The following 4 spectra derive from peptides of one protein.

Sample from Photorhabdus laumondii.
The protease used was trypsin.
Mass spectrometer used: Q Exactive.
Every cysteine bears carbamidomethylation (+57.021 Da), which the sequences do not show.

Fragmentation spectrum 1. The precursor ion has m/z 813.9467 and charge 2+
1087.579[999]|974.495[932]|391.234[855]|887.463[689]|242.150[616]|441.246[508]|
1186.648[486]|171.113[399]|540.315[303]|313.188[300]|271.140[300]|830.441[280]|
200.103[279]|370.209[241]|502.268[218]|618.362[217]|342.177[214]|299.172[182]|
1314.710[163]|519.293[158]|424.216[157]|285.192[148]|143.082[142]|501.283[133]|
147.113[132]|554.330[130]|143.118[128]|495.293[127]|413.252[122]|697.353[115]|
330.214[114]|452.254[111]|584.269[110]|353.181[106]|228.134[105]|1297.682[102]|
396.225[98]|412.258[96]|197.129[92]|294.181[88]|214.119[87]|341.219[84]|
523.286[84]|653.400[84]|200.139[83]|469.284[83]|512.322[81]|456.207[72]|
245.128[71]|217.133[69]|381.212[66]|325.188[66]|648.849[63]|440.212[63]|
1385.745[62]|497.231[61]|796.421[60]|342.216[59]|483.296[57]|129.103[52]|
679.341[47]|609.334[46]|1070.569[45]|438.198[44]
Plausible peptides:
* VAAAQVLSGPDVQPFK	99%
Explained peaks:
1087.579[999] y10|974.495[932] y9|391.234[855] y3|887.463[689] y8|242.150[616] b3|441.246[508] b5|
1186.648[486] y11|171.113[399] b2|540.315[303] b6|313.188[300] b4|271.140[300] internal AAQ|830.441[280] y7|
200.103[279] internal AQ|370.209[241] internal AAQV|502.268[218] y4-NH3|618.362[217] y5|342.177[214] internal AAAQ|299.172[182] internal AQV|
1314.710[163] y12|519.293[158] y4|424.216[157] b5-NH3|285.192[148] a4|143.082[142] internal AA|501.283[133] y4-H2O|
147.113[132] y1|554.330[130] ?|143.118[128] a2|495.293[127] ?|413.252[122] a5|697.353[115] ?|
330.214[114] ?|452.254[111] ?|584.269[110] ?|353.181[106] ?|228.134[105] internal QV|1297.682[102] y12-NH3|
396.225[98] ?|412.258[96] internal AQVL|197.129[92] ?|294.181[88] y2|214.119[87] internal AAA|341.219[84] internal QVL|
523.286[84] b6-NH3|653.400[84] b7|200.139[83] internal QV-CO|469.284[83] ?|512.322[81] a6|456.207[72] ?|
245.128[71] internal PF|217.133[69] internal PF-CO|381.212[66] ?|325.188[66] internal VQP|648.849[63] y12-H2O 2+|440.212[63] internal PDVQ|
1385.745[62] y13|497.231[61] ?|796.421[60] ?|342.216[59] ?|483.296[57] ?|129.103[52] y1-H2O|
679.341[47] ?|609.334[46] ?|1070.569[45] ?|438.198[44] ?

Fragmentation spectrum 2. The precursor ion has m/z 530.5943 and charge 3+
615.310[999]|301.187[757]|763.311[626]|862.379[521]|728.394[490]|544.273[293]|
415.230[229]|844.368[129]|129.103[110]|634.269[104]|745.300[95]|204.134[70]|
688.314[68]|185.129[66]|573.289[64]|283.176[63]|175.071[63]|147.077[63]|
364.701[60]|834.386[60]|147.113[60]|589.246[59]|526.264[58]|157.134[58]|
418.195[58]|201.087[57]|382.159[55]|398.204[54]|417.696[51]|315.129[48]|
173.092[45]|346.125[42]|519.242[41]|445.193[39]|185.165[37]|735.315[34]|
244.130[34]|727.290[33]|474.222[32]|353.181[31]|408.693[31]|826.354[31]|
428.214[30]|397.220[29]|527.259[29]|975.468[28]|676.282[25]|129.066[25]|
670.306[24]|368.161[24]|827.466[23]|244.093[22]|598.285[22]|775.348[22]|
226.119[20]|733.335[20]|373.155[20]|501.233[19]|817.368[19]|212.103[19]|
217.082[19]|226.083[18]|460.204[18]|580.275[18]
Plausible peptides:
* SSDKTDEVIAENPGK	99%
Explained peaks:
615.310[999] y6|301.187[757] y3|763.311[626] b7|862.379[521] b8|728.394[490] y7|544.273[293] y5|
415.230[229] y4|844.368[129] b8-H2O|129.103[110] y1-H2O|634.269[104] b6|745.300[95] b7-H2O|204.134[70] y2|
688.314[68] ?|185.129[66] internal IA|573.289[64] ?|283.176[63] y3-H2O|175.071[63] b2|147.077[63] a2|
364.701[60] y7 2+|834.386[60] a8|147.113[60] y1|589.246[59] ?|526.264[58] y5-H2O|157.134[58] internal IA-CO|
418.195[58] b4|201.087[57] b4-NH3 2+|382.159[55] b7 2+|398.204[54] y4-NH3|417.696[51] ?|315.129[48] internal AEN|
173.092[45] ?|346.125[42] internal TDE|519.242[41] b5|445.193[39] internal TDEV|185.165[37] ?|735.315[34] a7|
244.130[34] internal DK|727.290[33] ?|474.222[32] internal KTDE|353.181[31] ?|408.693[31] ?|826.354[31] ?|
428.214[30] internal IAEN|397.220[29] y4-H2O|527.259[29] y5-H2O 13C|975.468[28] b9|676.282[25] ?|129.066[25] ?|
670.306[24] ?|368.161[24] ?|827.466[23] y8|244.093[22] internal EN|598.285[22] y6-NH3|775.348[22] ?|
226.119[20] ?|733.335[20] ?|373.155[20] b7-H2O 2+|501.233[19] b5-H2O|817.368[19] ?|212.103[19] internal NP|
217.082[19] internal TD|226.083[18] internal EN-H2O|460.204[18] internal DKTD|580.275[18] ?

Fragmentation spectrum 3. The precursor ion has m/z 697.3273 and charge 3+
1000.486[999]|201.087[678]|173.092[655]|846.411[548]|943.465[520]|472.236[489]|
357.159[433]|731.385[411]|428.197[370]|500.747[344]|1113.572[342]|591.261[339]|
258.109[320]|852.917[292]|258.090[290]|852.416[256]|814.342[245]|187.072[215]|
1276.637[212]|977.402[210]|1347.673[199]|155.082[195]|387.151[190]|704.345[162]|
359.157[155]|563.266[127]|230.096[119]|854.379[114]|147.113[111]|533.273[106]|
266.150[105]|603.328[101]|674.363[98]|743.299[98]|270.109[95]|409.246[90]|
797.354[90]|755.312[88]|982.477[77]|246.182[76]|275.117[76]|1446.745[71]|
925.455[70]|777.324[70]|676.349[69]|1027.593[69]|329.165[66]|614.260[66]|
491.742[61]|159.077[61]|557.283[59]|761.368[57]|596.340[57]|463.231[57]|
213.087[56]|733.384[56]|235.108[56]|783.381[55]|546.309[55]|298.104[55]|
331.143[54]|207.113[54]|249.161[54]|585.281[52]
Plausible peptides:
* AEGEPCVAYIGPDGAGHYVK	99%
Explained peaks:
1000.486[999] y10|201.087[678] b2|173.092[655] a2|846.411[548] y8|943.465[520] y9|472.236[489] y9 2+|
357.159[433] internal PCV|731.385[411] y7|428.197[370] internal PCVA|500.747[344] y10 2+|1113.572[342] y11|591.261[339] internal PCVAY|
258.109[320] b3|852.917[292] y16 2+ 13C|258.090[290] internal PC|852.416[256] y16 2+|814.342[245] b8|187.072[215] internal EG|
1276.637[212] y12|977.402[210] b9|1347.673[199] y13|155.082[195] internal GP|387.151[190] b4|704.345[162] internal PCVAYI|
359.157[155] a4|563.266[127] ?|230.096[119] internal PC-CO|854.379[114] ?|147.113[111] y1|533.273[106] ?|
266.150[105] ?|603.328[101] y5|674.363[98] y6|743.299[98] b7|270.109[95] internal GPD|409.246[90] y3|
797.354[90] ?|755.312[88] ?|982.477[77] y10-H2O|246.182[76] y2|275.117[76] ?|1446.745[71] y14|
925.455[70] y9-H2O|777.324[70] ?|676.349[69] ?|1027.593[69] ?|329.165[66] ?|614.260[66] ?|
491.742[61] y10-H2O 2+|159.077[61] internal EG-CO|557.283[59] ?|761.368[57] ?|596.340[57] ?|463.231[57] y9-H2O 2+|
213.087[56] internal PD|733.384[56] ?|235.108[56] internal AY|783.381[55] ?|546.309[55] y4|298.104[55] ?|
331.143[54] internal CVA|207.113[54] internal AY-CO|249.161[54] ?|585.281[52] ?

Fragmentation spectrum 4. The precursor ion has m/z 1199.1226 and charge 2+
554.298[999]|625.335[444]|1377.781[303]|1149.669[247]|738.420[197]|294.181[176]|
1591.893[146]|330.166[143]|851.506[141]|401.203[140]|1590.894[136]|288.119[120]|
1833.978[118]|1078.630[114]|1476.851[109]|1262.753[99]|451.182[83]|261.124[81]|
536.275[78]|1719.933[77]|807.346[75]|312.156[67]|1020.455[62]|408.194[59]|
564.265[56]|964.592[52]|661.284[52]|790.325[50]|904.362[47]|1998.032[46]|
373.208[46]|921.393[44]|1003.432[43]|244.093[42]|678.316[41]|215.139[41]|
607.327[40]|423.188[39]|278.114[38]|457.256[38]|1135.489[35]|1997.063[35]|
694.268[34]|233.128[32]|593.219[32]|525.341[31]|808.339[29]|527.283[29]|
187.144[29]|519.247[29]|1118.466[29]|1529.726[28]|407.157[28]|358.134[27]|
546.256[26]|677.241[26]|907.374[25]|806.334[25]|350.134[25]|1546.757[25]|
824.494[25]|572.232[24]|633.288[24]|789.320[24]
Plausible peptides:
* ITDAYNENVDIANLLLAPYFK	99%
Explained peaks:
554.298[999] y4|625.335[444] y5|1377.781[303] y12|1149.669[247] y10|738.420[197] y6|294.181[176] y2|
1591.893[146] y14 13C|330.166[143] b3|851.506[141] y7|401.203[140] b4|1590.894[136] y14|288.119[120] internal TDA|
1833.978[118] y16|1078.630[114] y9|1476.851[109] y13|1262.753[99] y11|451.182[83] internal TDAY|261.124[81] internal PY|
536.275[78] a5|1719.933[77] y15|807.346[75] b7|312.156[67] b3-H2O|1020.455[62] b9|408.194[59] internal PYF|
564.265[56] b5|964.592[52] y8|661.284[52] b6-NH3|790.325[50] b7-NH3|904.362[47] b8-NH3|1998.032[46] ?|
373.208[46] a4|921.393[44] b8|1003.432[43] b9-NH3|244.093[42] internal NE|678.316[41] b6|215.139[41] b2|
607.327[40] ?|423.188[39] ?|278.114[38] internal YN|457.256[38] ?|1135.489[35] b10|1997.063[35] ?|
694.268[34] ?|233.128[32] internal PY-CO|593.219[32] ?|525.341[31] ?|808.339[29] b7 13C|527.283[29] ?|
187.144[29] a2|519.247[29] ?|1118.466[29] b10-NH3|1529.726[28] b14-NH3|407.157[28] internal YNE|358.134[27] internal NEN|
546.256[26] b5-H2O|677.241[26] ?|907.374[25] ?|806.334[25] ?|350.134[25] internal DAY|1546.757[25] ?|
824.494[25] ?|572.232[24] ?|633.288[24] ?|789.320[24] ?

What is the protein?
6-phosphogluconate dehydrogenase, decarboxylating (gndA, A0A6L9JIG6).

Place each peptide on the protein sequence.
SSDKTDEVIAENPGK (35-49), AEGEPCVAYIGPDGAGHYVK (163-182), VAAAQVLSGPDVQPFK (296-311), ITDAYNENVDIANLLLAPYFK (374-394).

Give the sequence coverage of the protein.
72 of its 468 residues (15%).